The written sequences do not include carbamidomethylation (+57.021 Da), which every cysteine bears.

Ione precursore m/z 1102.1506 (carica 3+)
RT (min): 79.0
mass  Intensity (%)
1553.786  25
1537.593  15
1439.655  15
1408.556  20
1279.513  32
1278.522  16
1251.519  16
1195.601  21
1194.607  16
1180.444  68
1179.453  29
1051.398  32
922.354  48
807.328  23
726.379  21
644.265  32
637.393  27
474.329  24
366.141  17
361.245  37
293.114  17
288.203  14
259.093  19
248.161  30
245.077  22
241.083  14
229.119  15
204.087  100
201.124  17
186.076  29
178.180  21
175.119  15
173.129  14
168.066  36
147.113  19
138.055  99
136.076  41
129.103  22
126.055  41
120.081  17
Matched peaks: y_1-H2O at 129.103, imm. Y at 136.076, y_1 at 147.113, internal SL-CO at 173.129, internal SL at 201.124, internal Q[Deamidated]V at 229.119, internal EQ[Deamidated]-H2O at 241.083, internal DE at 245.077, y_2 at 248.161, internal EQ[Deamidated] at 259.093, y_3 at 361.245, y_4 at 474.329, y_5 at 637.393, b_5 at 644.265, b_6 at 807.328, b_7 at 922.354, b_8 at 1051.398, b_9 at 1180.444, a_10 at 1251.519, b_10 at 1279.513, b_11 at 1408.556, y_12 at 1439.655, b_12 at 1537.593
Candidates, best first:
* RQDEDYDEQ[Deamidated]VEESLQDEDDNDVYILTK (very strong)
Chemical formula: C137H206N34O61; Monoisotopic mass: 3303.4063 Da; Mass error: +7.2 ppm; Backbone bonds with an ion: 14 of 26; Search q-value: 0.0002; Observed mass: 3303.430 Da; Order not fixed by the main ion series: R1-D5, S13-Q15, D16-V22

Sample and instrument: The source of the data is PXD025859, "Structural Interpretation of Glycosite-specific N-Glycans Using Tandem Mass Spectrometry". The digesting enzyme was trypsin. The instrument in this experiment was Orbitrap Fusion Lumos; ions were fragmented by HCD.